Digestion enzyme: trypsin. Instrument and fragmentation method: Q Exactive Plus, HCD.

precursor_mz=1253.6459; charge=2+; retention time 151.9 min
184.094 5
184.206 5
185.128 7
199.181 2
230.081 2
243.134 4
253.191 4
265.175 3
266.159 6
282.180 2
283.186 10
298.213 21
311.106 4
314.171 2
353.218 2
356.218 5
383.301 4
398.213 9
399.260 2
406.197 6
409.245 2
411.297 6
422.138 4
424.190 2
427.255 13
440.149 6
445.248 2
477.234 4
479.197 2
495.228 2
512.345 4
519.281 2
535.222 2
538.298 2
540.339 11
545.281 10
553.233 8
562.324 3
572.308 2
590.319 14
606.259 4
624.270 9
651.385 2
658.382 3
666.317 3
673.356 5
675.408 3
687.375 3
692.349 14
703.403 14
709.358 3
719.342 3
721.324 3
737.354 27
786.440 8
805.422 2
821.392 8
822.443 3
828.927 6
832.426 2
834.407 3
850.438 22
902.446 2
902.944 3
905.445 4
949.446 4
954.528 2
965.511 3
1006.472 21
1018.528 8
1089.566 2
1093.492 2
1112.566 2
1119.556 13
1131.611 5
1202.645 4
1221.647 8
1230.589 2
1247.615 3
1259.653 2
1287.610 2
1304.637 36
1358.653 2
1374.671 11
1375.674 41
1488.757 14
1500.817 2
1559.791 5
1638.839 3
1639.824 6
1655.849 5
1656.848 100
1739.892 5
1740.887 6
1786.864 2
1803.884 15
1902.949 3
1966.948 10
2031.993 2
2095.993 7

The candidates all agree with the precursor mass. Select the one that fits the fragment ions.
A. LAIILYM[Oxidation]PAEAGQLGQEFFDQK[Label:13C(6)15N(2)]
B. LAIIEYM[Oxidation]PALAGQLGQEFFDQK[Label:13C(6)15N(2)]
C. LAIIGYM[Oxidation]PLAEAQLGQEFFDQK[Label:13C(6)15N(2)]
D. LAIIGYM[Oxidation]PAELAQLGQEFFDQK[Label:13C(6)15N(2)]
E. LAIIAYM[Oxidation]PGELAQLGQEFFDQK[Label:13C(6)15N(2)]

The answer is B, LAIIEYM[Oxidation]PALAGQLGQEFFDQK[Label:13C(6)15N(2)]. Matched b and y ion counts: 19 for A, 29 for B, 15 for C, 15 for D and 15 for E.

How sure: confident, 99%
Identified fragments:
185.128 b2
243.134 int. IE
265.175 y2-H2O
266.159 y2-NH3
282.180 int. PAL
283.186 y2
298.213 b3
311.106 int. YM[Oxidation]
353.218 int. PALA
356.218 int. IIE
383.301 a4
398.213 y3
406.197 int. IEY
411.297 b4
422.138 int. EYM[Oxidation]-H2O
424.190 int. EFF
427.255 int. AIIE
440.149 int. EYM[Oxidation]
479.197 int. YM[Oxidation]PA
512.345 a5
519.281 int. IIEY
538.298 int. PALAGQ
540.339 b5
545.281 y4
553.233 int. IEYM[Oxidation]
675.408 a6
692.349 y5
703.403 b6
786.440 b7-CH4SO
821.392 y6
822.443 a7
828.927 y15²⁺
832.426 b7-H2O
850.438 b7
902.446 y16²⁺
902.944 y16²⁺ 13C
949.446 y7
954.528 b9-CH4SO
1006.472 y8
1018.528 b9
1119.556 y9
1131.611 b10
1202.645 b11
1221.647 prec-CH4SO²⁺
1230.589 y10-NH3
1247.615 y10
1287.610 y11-NH3
1304.637 y11
1358.653 y12-NH3
1375.674 y12
1488.757 y13
1500.817 b14
1559.791 y14
1638.839 y15-H2O
1639.824 y15-NH3
1656.848 y15
1739.892 y16-CH4SO
1740.887 y16-CH4SO 13C
1786.864 y16-NH3
1803.884 y16
1902.949 y17-CH4SO
1966.948 y17
2031.993 y18-CH4SO
2095.993 y18